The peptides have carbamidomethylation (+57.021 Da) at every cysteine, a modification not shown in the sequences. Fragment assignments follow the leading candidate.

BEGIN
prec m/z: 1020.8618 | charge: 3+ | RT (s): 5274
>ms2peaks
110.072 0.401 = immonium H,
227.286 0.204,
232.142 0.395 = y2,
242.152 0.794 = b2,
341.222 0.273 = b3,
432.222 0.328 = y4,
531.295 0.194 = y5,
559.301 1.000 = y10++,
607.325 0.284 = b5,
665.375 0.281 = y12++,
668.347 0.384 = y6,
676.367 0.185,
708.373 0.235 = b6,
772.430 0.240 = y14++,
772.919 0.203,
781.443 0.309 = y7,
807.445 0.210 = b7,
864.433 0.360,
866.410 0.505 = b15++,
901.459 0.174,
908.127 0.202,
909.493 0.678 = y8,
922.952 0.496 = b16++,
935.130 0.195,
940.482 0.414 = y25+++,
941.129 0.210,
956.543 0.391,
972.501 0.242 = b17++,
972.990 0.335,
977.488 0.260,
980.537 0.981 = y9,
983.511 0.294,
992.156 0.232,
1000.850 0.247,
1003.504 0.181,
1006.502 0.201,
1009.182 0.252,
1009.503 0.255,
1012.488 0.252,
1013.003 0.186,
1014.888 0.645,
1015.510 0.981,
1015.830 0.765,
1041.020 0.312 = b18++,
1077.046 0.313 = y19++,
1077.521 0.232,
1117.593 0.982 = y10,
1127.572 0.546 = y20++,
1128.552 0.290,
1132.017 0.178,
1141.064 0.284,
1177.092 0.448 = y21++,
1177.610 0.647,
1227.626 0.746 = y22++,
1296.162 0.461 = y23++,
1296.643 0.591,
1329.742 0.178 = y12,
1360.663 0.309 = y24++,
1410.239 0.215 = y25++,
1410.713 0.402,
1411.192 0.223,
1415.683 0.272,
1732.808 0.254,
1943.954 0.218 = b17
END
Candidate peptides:
1. LQVEHTVTEEITDVDLVHAQIHVAEGR with a sodium ion in place of a proton (+21.982 Da) (unlocalised) (prob. 90%)
Protein's organism: Homo sapiens

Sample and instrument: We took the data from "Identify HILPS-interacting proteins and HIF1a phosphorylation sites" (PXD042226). Species sampled: Homo sapiens. Sample conditions: material: RNA pull-down eluate; treatment: bait: biotinylated antisense HILPS RNA (control). The proteins had been digested by trypsin. The instrument in this experiment was Q Exactive; ions were fragmented by HCD.